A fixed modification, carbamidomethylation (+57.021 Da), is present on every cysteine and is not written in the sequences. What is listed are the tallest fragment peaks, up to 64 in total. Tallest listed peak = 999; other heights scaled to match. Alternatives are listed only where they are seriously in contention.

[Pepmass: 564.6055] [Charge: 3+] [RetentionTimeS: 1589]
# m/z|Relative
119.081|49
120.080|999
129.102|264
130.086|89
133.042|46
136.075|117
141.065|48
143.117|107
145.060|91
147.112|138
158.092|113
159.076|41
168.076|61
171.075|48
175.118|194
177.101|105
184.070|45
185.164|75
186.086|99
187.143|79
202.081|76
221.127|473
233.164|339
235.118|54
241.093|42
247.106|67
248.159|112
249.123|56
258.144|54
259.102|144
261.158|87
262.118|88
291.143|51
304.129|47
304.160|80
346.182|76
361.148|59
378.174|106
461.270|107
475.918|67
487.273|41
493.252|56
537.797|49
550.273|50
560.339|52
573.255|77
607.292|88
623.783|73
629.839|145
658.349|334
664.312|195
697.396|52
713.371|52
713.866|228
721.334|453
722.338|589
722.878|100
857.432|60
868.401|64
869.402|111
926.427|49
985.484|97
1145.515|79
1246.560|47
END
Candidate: LFNATCGACHVGGVTK
Estimated confidence: very high, 99%
Close rivals: -
Elemental formula: C71H114N22O22S2; Error: +1.6 ppm; Matched intensity: 34%; Backbone bonds with an ion: 10 of 15; Taxon: Phaeodactylum tricornutum; Neutral mass: 1690.795 Da; Order taken from the database: L1-F2, N3-A4, G7-A8, G12-V14
Peaks accounted for: y1+ at 147.112 | y2+ at 248.159 | y5+ at 461.270 | y6+ at 560.339 | y7+ at 697.396 | y8+ at 857.432 | y10+ at 985.484 | y11+ at 1145.515 | y11++ at 573.255 | y12+ at 1246.560 | y12++ at 623.783 | b2+ at 261.158 | y1-H2O+ at 129.102 | y1-NH3+ at 130.086 | a2+ at 233.164 | GVT internal at 258.144 | imm F at 120.080 | imm C(cam) at 133.042

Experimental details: The sample was obtained from Phaeodactylum tricornutum. The sample: material: cells. Digestion enzyme: trypsin. Acquisition instrument: Q Exactive Plus.